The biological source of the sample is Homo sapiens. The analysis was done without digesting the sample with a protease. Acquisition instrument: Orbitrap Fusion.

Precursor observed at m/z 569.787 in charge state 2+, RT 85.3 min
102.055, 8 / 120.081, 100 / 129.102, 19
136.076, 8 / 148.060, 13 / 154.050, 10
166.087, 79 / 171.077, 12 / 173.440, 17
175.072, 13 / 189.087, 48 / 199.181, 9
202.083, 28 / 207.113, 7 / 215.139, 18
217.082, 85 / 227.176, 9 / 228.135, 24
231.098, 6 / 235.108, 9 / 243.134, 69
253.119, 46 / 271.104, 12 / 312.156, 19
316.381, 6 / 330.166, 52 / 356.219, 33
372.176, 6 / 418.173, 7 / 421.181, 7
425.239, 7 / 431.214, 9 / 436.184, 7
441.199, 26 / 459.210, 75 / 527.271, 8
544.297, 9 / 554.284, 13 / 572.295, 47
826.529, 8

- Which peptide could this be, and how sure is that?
  SELEIINSSF
Conf.: 99%
Alternative assignments: n/a

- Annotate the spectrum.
  - y1, 166.087
- y2, 253.119
- b2, 217.082
- b3, 330.166
- b4, 459.210
- b5, 572.295
- y2-H2O, 235.108
- y4-H2O, 436.184
- b3-H2O, 312.156
- b4-H2O, 441.199
- b5-H2O, 554.284
- a2, 189.087
- a4, 431.214
- a5, 544.297
- internal SS, 175.072
- internal II-CO, 199.181
- internal NS, 202.083
- internal EL-CO, 215.139
- internal II, 227.176
- internal IN, 228.135
- internal EL, 243.134
- internal LEI, 356.219
- internal ELE, 372.176
- Imm-E, 102.055
- Imm-F, 120.081

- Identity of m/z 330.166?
  That peak, m/z 330.166, is b3: the first 3 residues (SEL), charge 1+.

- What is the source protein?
  Centromere protein F (CENPF, P49454), residues 2409 to 2418.